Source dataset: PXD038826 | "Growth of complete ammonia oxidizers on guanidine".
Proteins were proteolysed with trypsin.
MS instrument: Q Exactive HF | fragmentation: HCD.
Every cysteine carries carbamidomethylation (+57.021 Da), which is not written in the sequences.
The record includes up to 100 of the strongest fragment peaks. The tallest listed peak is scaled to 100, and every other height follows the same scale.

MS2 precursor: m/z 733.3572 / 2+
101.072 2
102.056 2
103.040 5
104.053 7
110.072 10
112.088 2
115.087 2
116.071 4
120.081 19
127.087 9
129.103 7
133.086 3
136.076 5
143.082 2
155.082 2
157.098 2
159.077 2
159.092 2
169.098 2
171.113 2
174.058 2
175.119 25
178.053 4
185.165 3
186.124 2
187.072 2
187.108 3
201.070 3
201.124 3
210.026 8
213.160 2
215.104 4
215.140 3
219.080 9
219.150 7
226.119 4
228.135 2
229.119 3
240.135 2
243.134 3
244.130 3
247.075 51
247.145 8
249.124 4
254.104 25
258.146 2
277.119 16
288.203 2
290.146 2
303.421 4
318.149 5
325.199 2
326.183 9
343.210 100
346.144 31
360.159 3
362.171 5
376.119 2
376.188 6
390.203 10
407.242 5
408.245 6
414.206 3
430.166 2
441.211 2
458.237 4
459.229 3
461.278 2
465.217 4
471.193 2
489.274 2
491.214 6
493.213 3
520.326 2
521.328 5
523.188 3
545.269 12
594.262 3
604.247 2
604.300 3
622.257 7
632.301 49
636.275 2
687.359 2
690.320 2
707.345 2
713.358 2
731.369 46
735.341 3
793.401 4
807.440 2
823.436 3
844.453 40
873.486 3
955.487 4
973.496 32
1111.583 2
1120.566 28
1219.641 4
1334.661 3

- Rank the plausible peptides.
  MDVFELVSSDPAR
How sure: 99%

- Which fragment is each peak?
  102.056 imm. E, 104.053 imm. M, 112.088 imm. R-NH3, 120.081 imm. F, 169.098 int PA, 175.119 y1+, 185.165 int LV-CO, 187.108 int VS, 213.160 int LV, 215.104 int DV, 215.140 int EL-CO, 219.080 a2+, 219.150 int VF-CO, 243.134 int EL, 247.075 b2+, 247.145 int VF, 249.124 int FE-CO, 277.119 int FE, 318.149 a3+, 325.199 y3-H2O+, 326.183 y3-NH3+, 343.210 y3+, 346.144 b3+, 362.171 int DVF, 376.188 int VFE, 390.203 int FEL, 441.211 y4-NH3+, 458.237 y4+, 465.217 a4+, 489.274 int VFEL, 491.214 int DVFE, 493.213 b4+, 545.269 y5+, 594.262 a5+, 604.247 b5-H2O+, 622.257 b5+, 632.301 y6+, 707.345 a6+, 713.358 y7-H2O+, 731.369 y7+, 735.341 b6+, 844.453 y8+, 955.487 y9-H2O+, 973.496 y9+, 1120.566 y10+, 1219.641 y11+, 1334.661 y12+